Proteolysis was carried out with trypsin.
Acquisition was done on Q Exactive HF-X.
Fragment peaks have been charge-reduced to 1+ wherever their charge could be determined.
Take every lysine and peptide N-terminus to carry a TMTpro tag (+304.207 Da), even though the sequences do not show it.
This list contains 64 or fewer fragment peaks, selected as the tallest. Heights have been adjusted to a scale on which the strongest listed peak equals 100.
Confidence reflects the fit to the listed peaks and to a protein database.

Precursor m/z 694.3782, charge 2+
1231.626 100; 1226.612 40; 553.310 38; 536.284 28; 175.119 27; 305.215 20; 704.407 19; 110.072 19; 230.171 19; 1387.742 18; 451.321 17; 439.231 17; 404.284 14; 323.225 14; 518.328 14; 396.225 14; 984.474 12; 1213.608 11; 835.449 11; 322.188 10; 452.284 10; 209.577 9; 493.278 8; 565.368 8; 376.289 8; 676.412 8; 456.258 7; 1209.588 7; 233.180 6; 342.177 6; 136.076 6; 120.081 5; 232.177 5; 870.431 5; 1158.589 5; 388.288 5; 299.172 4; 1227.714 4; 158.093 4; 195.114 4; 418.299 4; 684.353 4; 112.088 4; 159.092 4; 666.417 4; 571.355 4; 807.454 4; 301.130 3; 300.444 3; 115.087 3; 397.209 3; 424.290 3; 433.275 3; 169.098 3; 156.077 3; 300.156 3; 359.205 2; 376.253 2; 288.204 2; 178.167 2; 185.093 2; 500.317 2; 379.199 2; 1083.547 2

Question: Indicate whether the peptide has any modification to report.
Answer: No, nothing to report.

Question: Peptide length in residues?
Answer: Length: 9 residues.

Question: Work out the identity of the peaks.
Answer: 553.310 [y5], 536.284 [y5-NH3], 175.119 [y1], 305.215 [tag ion], 704.407 [b3], 1387.742 [p], 439.231 [y4-NH3], 404.284 [b1], 518.328 [b2], 984.474 [y8], 835.449 [b4], 376.289 [a1], 676.412 [a3], 456.258 [y4], 342.177 [y3-NH3], 870.431 [y7], 158.093 [y1-NH3], 684.353 [y6], 112.088 [Imm-R-NH3], 159.092 [Imm-W], 807.454 [a4], 359.205 [y3], 500.317 [b2-H2O], 379.199 [int PPPS]

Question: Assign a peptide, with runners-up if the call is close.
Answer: VNWMPPPSR
Confidence in the match: 99%
Alternatives: none close

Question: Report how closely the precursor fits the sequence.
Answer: Calc. m/z 694.3774, error +1.1 ppm.

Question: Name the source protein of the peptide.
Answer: Putative tenascin-XA (TNXA, Q16473), residues 262 to 270; the same sequence is also encoded elsewhere (other genes: 1).

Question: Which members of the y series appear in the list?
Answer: y1, y3, y4, y5, y6, y7 and y8.

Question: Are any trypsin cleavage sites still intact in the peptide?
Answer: It has none.